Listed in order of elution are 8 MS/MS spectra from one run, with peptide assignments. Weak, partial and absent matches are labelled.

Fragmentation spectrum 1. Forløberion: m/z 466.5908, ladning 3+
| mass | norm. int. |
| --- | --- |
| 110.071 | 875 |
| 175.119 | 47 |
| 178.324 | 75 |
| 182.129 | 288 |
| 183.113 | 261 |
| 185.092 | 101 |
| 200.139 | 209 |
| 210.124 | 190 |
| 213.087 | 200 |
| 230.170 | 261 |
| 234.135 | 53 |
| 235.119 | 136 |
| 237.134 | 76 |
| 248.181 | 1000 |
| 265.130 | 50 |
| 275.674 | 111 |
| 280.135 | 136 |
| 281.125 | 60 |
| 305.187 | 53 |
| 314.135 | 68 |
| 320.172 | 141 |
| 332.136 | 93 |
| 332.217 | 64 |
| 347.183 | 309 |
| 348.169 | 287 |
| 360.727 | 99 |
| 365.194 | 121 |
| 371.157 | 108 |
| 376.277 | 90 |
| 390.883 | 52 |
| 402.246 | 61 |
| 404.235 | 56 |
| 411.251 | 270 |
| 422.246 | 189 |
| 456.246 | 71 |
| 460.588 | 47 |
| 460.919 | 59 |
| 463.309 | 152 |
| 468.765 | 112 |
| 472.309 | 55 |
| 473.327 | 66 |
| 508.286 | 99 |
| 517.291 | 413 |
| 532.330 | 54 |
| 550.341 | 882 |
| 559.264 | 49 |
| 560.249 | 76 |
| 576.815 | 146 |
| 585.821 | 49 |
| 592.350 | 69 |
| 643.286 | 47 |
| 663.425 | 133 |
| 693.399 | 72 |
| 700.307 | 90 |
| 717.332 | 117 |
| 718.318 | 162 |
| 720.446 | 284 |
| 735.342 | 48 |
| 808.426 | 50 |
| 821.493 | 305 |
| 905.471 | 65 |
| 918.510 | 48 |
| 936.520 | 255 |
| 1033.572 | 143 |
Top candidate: QVHPDTGISSK(tmt)
Confidence: 99%
Formula: C57[13C]4H101N16[15N]O20
Precursor mass error: -0.5 ppm
Matched intensity: 72%
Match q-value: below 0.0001
Fragment annotation: 110.071 [imm H], 185.092 [int PD-CO], 200.139 [a2], 210.124 [b2-H2O], 213.087 [int PD], 230.170 [cleaved tag], 235.119 [int HP], 237.134 [int VH], 275.674 [y3++], 280.135 [b5-H2O++], 314.135 [int PDT], 332.217 [y4++], 347.183 [b3-H2O], 348.169 [b3-NH3], 360.727 [y5++], 365.194 [b3], 371.157 [int PDTG], 376.277 [y1], 390.883 [y9+++], 402.246 [y6-H2O++], 411.251 [y6++], 460.588 [precursor-H2O+++], 460.919 [precursor-NH3+++], 463.309 [y2], 468.765 [y7++], 508.286 [y8-H2O++], 517.291 [y8++], 532.330 [y3-H2O], 550.341 [y3], 559.264 [b5-H2O], 560.249 [b5-NH3], 576.815 [y9-H2O++], 585.821 [y9++], 663.425 [y4], 717.332 [b7-H2O], 718.318 [b7-NH3], 720.446 [y5], 735.342 [b7], 821.493 [y6], 918.510 [y7-H2O], 936.520 [y7], 1033.572 [y8]

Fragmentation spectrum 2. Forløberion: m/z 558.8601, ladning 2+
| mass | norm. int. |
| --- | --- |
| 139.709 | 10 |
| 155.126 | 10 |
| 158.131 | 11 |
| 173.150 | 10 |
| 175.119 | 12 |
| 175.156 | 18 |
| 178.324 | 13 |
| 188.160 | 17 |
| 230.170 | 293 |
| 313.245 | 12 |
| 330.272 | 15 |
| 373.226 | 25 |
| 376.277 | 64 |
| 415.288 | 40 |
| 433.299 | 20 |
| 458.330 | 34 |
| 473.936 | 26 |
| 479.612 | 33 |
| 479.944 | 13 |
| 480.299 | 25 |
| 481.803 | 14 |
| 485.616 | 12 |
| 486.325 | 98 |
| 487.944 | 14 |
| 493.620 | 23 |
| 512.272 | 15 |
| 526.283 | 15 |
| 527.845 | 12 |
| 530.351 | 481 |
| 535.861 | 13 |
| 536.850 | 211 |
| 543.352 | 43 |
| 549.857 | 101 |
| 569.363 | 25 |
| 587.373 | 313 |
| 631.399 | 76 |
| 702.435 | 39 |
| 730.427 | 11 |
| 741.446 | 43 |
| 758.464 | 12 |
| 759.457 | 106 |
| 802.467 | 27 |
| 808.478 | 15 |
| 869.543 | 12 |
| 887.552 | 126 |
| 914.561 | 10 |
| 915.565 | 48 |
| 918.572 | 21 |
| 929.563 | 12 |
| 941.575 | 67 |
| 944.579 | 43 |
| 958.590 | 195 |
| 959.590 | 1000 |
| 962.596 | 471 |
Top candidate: K(tmt)GATPGK(tmt)
Confidence: 80%
Other contenders: (tmt)-KGATPGK(tmt) (prob. 15%)
The fragments leave the site open.
Fragment annotation under the best match: 230.170 [cleaved tag], 330.272 [a1], 376.277 [y1], 415.288 [b2], 433.299 [y2], 458.330 [a3], 486.325 [b3], 530.351 [y3], 549.857 [precursor-H2O++], 569.363 [b4-H2O], 587.373 [b4], 631.399 [y4], 702.435 [y5], 741.446 [b6], 759.457 [y6]

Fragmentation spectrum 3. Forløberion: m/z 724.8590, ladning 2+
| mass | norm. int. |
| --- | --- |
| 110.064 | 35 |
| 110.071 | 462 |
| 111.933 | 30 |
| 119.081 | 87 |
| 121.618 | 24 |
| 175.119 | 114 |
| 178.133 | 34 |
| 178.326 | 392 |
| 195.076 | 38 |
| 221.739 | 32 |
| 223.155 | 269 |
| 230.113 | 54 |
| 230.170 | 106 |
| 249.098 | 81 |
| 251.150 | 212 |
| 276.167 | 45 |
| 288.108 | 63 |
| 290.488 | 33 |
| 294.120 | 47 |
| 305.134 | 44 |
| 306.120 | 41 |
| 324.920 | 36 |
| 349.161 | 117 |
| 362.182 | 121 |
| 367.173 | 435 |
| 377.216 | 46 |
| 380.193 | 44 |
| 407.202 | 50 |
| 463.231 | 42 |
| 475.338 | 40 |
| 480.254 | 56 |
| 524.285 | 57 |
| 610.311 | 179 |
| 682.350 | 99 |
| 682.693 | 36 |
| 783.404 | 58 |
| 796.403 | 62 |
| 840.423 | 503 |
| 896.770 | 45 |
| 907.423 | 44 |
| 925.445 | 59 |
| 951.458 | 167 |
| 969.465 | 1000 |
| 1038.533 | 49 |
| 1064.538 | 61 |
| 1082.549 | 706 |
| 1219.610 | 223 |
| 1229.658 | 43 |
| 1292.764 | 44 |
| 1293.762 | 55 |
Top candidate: TQHLEGTGTFTTR
Confidence: 99%
Formula: C61H97N19O22
Precursor mass error: -1.5 ppm
Matched intensity: 77%
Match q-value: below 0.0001
Fragment annotation: 110.071 [imm H], 175.119 [y1], 223.155 [int HL-CO], 230.113 [b2], 251.150 [int HL], 276.167 [y2], 349.161 [b3-H2O], 362.182 [int HLE-H2O], 367.173 [b3], 377.216 [y3], 380.193 [int HLE], 463.231 [b9++], 480.254 [b4], 524.285 [y4], 610.311 [y11++], 682.350 [y6], 783.404 [y7], 840.423 [y8], 907.423 [b9-H2O], 925.445 [b9], 951.458 [y9-H2O], 969.465 [y9], 1064.538 [y10-H2O], 1082.549 [y10], 1219.610 [y11]

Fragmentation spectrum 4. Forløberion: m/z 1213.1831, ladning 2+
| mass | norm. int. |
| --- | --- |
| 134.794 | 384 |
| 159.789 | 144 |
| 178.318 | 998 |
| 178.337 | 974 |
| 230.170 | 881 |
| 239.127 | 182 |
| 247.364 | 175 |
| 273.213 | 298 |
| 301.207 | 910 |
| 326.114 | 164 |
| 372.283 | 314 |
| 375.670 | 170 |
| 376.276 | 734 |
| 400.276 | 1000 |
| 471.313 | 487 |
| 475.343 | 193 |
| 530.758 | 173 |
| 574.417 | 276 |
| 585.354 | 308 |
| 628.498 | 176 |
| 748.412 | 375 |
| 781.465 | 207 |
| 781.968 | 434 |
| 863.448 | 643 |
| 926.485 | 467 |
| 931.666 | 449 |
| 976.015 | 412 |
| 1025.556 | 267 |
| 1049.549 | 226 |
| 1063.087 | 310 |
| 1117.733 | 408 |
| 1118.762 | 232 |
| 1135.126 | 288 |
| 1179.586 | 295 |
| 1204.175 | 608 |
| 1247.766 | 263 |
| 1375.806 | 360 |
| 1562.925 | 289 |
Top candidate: (tmt)-AVANYDSVEEGEK(tmt)VVK(tmt) isolated at M+1
Confidence: 99%
Formula: C99[13C]12H181N22[15N]3O34
Matched intensity: 59%
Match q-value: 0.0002
Fragment annotation: 230.170 [cleaved tag], 273.213 [a1], 301.207 [b1], 372.283 [a2], 376.276 [y1], 400.276 [b2], 471.313 [b3], 475.343 [y2], 574.417 [y3], 585.354 [b4], 748.412 [b5], 781.465 [y10++], 781.968 [y10++ M+1], 863.448 [b6], 931.666 [y4], 1049.549 [b8], 1117.733 [y6], 1204.175 [precursor-NH3++], 1375.806 [y8]

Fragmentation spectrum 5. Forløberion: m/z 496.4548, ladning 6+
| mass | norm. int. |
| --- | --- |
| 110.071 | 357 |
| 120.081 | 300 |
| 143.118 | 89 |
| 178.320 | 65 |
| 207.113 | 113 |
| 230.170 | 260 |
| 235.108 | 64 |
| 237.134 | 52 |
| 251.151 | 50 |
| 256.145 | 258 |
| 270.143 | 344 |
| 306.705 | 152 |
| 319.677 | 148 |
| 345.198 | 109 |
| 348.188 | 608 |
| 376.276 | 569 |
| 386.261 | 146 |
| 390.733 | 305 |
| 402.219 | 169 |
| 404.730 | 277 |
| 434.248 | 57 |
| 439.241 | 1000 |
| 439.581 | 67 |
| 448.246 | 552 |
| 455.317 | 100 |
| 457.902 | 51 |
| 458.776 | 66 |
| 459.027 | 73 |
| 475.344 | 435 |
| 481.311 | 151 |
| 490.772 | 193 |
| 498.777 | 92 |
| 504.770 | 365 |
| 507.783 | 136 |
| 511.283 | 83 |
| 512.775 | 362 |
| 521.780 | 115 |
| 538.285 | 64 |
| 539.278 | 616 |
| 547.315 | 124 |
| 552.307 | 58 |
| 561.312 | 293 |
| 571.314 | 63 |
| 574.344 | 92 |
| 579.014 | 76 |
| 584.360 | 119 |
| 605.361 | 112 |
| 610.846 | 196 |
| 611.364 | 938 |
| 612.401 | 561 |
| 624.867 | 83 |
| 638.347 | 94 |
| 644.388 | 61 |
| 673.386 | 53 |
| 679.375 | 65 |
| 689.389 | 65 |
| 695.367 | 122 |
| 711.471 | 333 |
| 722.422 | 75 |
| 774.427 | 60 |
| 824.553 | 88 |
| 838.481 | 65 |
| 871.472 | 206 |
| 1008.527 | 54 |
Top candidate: (tmt)-N(deam)GHVGISFVPK(tmt)ETGEHLVHVK(tmt) isolated at M+1
Confidence: 90%
Formula: C127[13C]12H221N32[15N]3O36
Matched intensity: 76%
Fragment annotation: 110.071 [imm H], 120.081 [imm F], 207.113 [int SF-CO], 230.170 [cleaved tag], 235.108 [int SF], 237.134 [int HV], 251.151 [int HL], 270.143 [b3++], 306.705 [y3++], 319.677 [b4++], 345.198 [b1], 348.188 [b5++], 376.276 [y1], 402.219 [b2], 404.730 [b6++], 439.241 [b7-H2O++], 448.246 [b7++], 455.317 [int PK(tmt)], 475.344 [y2], 481.311 [y6++], 511.283 [a3], 512.775 [b8-H2O++], 521.780 [b8++], 539.278 [b3], 571.314 [b9++], 574.344 [y8++], 579.014 [y11+++], 584.360 [int PK(tmt)E], 611.364 [y12+++], 612.401 [y3], 624.867 [y9++], 638.347 [b4], 644.388 [y13+++], 689.389 [y10++], 695.367 [b5], 711.471 [y4], 722.422 [y15+++], 824.553 [y5], 871.472 [int PK(tmt)ETGE]

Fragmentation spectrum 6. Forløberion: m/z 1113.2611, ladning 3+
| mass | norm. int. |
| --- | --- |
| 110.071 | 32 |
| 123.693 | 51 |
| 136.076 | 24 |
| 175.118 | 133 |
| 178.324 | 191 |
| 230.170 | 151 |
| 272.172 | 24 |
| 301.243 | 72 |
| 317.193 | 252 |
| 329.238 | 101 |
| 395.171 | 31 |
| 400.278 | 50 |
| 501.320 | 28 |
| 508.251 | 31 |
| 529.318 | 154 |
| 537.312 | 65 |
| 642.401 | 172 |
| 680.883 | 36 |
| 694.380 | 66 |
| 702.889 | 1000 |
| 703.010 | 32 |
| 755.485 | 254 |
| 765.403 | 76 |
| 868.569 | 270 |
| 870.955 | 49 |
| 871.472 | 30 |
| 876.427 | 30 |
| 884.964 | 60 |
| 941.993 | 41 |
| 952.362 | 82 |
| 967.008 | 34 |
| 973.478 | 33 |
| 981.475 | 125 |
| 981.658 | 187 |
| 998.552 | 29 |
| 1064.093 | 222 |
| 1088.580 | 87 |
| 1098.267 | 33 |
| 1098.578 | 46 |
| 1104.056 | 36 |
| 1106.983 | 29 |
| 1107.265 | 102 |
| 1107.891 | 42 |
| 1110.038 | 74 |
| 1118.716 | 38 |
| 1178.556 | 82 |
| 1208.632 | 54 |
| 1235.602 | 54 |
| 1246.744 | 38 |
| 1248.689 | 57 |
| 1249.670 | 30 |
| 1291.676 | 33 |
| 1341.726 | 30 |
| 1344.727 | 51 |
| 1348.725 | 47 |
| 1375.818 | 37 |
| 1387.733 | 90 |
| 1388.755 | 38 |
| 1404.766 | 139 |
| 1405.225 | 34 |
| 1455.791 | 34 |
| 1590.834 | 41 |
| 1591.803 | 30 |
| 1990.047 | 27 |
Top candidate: (tmt)-VAELLLLHGAEPNC(cam)ADPATLTRPVHDAAR isolated at M+1
Confidence: 99%
Formula: C142[13C]4H239N42[15N]O44S
Matched intensity: 67%
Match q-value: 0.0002
Fragment annotation: 110.071 [imm H], 175.118 [y1], 230.170 [cleaved tag], 301.243 [a1], 317.193 [y3], 329.238 [b1], 400.278 [b2], 501.320 [a3], 529.318 [b3], 642.401 [b4], 694.380 [y13-NH3++], 702.889 [y13++], 755.485 [b5], 765.403 [y7], 868.569 [b6], 967.008 [b16++], 981.475 [y18++], 981.658 [b7], 1107.265 [precursor-NH3+++], 1110.038 [y21++], 1118.716 [b8], 1178.556 [y22++], 1208.632 [b21++], 1375.818 [b11], 1387.733 [y13-NH3], 1404.766 [y13], 1590.834 [y15]

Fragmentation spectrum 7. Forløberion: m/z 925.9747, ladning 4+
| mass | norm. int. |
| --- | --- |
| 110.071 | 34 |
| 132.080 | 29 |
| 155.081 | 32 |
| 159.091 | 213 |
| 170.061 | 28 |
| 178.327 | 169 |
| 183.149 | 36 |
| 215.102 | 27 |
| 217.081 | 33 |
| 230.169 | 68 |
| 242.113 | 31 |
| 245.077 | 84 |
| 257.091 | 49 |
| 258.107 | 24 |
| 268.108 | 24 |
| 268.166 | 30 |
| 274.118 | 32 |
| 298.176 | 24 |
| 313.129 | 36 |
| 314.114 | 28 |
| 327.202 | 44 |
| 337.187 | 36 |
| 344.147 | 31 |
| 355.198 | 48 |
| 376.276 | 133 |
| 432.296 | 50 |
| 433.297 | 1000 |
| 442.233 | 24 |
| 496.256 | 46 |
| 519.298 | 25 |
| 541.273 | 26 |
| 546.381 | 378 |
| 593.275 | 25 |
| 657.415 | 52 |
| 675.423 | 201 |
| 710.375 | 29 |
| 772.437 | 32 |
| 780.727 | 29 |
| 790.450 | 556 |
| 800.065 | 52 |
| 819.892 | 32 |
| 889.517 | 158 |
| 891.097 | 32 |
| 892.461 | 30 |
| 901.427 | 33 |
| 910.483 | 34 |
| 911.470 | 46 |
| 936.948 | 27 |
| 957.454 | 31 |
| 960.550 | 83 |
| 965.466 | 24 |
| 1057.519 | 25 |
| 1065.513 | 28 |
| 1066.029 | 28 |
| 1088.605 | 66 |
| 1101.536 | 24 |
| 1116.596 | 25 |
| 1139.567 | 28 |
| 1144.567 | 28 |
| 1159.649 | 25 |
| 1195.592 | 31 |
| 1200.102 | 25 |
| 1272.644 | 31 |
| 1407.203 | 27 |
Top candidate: WSGPLSLQEVDEQPQHPLHVTYAGAAVDELGK(tmt)
Confidence: 90%
Formula: C163[13C]4H255N42[15N]O52
Precursor mass error: -1.0 ppm
Matched intensity: 74%
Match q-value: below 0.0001
Fragment annotation: 110.071 [imm H], 155.081 [int GP], 159.091 [imm W], 215.102 [int VD], 217.081 [int DE-CO], 230.169 [cleaved tag], 242.113 [int SGP], 245.077 [int DE], 258.107 [int QE], 268.166 [int GPL], 274.118 [b2], 298.176 [int PLS], 313.129 [b3-H2O], 344.147 [int EVD], 355.198 [int SGPL], 376.276 [y1], 433.297 [y2], 541.273 [b5], 546.381 [y3], 657.415 [y4-H2O], 675.423 [y4], 710.375 [int PQHPLH], 772.437 [y5-H2O], 790.450 [y5], 889.517 [y6], 960.550 [y7], 1088.605 [y9], 1116.596 [y19++], 1139.567 [b20++], 1159.649 [y10]

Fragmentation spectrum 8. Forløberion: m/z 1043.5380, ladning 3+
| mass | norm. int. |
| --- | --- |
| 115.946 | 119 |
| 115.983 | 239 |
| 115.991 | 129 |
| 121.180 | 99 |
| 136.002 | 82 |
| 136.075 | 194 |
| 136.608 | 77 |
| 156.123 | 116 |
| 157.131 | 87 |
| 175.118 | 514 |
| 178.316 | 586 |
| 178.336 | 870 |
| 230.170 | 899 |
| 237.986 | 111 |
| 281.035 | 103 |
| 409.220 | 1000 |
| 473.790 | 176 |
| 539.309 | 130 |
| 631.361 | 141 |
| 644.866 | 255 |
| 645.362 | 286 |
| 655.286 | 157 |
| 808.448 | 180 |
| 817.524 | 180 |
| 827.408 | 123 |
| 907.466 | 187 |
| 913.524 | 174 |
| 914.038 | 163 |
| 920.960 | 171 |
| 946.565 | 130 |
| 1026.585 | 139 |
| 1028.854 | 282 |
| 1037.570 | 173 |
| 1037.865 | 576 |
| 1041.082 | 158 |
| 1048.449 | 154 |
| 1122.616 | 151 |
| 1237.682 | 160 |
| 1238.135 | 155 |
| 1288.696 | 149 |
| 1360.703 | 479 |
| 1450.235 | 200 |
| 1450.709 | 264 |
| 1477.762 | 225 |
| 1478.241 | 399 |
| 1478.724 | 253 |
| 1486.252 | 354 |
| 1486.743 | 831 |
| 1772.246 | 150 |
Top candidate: (tmt)-TK(tmt)EEVNEWFTK(tmt)YTEMDYAR isolated at M+1
Confidence: 75%
Other contenders: (tmt)-TK(tmt)EEVN(deam)EWFTK(tmt)YTEMDYAR (prob. 15%)
The extra dalton could be deamidation or an isotope peak.
Fragment annotation under the best match: 136.075 [imm Y], 175.118 [y1], 230.170 [cleaved tag], 409.220 [y3], 473.790 [b4++], 644.866 [b7++], 645.362 [b7++ M+1], 655.286 [y5], 817.524 [b3], 827.408 [y11++], 946.565 [b4], 1048.449 [y8], 1288.696 [b7]

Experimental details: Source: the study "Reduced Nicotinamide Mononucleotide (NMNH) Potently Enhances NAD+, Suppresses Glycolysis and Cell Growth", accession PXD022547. Derived from Homo sapiens. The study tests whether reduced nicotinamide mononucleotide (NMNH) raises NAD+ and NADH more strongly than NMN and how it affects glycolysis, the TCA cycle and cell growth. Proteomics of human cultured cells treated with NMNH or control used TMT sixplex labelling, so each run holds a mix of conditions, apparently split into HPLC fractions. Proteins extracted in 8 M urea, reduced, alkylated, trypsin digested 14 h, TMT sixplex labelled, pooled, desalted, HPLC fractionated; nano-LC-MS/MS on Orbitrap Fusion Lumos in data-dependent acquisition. Recorded for this sample: material: cultured cells. The protease used was trypsin. The instrument was Orbitrap Fusion Lumos, and the fragmentation method was HCD.